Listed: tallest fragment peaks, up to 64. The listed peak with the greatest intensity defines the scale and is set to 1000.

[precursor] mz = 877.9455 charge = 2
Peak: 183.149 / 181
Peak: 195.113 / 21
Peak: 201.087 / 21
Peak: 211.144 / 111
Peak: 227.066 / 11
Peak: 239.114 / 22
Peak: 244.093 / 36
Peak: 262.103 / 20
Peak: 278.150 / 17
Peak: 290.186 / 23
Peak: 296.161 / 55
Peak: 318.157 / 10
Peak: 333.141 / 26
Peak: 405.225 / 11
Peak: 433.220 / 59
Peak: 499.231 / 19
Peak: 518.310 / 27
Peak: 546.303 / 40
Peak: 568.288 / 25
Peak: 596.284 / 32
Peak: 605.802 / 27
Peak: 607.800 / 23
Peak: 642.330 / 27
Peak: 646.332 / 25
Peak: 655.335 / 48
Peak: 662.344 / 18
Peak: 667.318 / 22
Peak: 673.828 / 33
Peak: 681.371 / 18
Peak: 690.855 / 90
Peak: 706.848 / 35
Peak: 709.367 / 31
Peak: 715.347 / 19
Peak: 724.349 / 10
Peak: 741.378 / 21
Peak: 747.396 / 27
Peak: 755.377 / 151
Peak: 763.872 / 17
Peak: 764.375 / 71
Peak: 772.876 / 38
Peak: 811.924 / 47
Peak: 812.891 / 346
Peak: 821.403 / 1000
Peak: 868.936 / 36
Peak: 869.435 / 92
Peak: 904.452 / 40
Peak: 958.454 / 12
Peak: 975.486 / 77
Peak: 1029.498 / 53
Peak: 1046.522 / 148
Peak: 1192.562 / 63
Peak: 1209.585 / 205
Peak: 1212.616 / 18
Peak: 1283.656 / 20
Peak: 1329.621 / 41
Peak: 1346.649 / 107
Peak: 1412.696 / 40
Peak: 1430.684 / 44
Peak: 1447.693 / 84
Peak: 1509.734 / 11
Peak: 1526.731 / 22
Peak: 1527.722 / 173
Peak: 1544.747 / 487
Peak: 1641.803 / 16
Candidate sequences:
#1 IPPTHYAASRAASVAEN (99%)
Modified residues: none; Intensity explained: 85%; Cleavages seen: 12 of 16; From protein: Latexin (Lxn, P70202); Species: Mus musculus; Neutral mass: 1753.876 Da; Order not fixed by the main ion series: S9-S13
Fragment assignments: 821.403 y16^2+, 1544.747 y15, 812.891 y16-NH3^2+, 1209.585 y12, 183.149 a2, 1527.722 y15-NH3, 1046.522 y11, 211.144 b2, 1346.649 y13, 869.435 precursor-NH3^2+, 1447.693 y14, 975.486 y10, 1192.562 y12-NH3, 433.220 internal PPTH, 296.161 internal PPT, 1029.498 y11-NH3, 811.924 b16^2+, 1329.621 y13-NH3, 546.303 b5, 904.452 y9, 772.876 y15^2+, 244.093 y2-H2O, 868.936 precursor-H2O^2+, 673.828 y13^2+, 596.284 internal PPTHY, 709.367 b6, 518.310 a5, 747.396 b15^2+, 333.141 y3, 290.186 b3-H2O, 667.318 internal PPTHYA, 239.114 internal TH, 1526.731 y15-H2O, 201.087 internal AE, 195.113 internal PP, 262.103 y2, 715.347 y14-H2O^2+, 499.231 internal PTHY, 681.371 a6, 662.344 b13^2+, 763.872 y15-H2O^2+, 278.150 internal PPT-H2O, 1641.803 y16, 958.454 y10-NH3, 724.349 y14^2+

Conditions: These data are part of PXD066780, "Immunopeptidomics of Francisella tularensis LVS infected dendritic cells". Proteolytic digestion was not part of the sample preparation. Instrument: Q Exactive.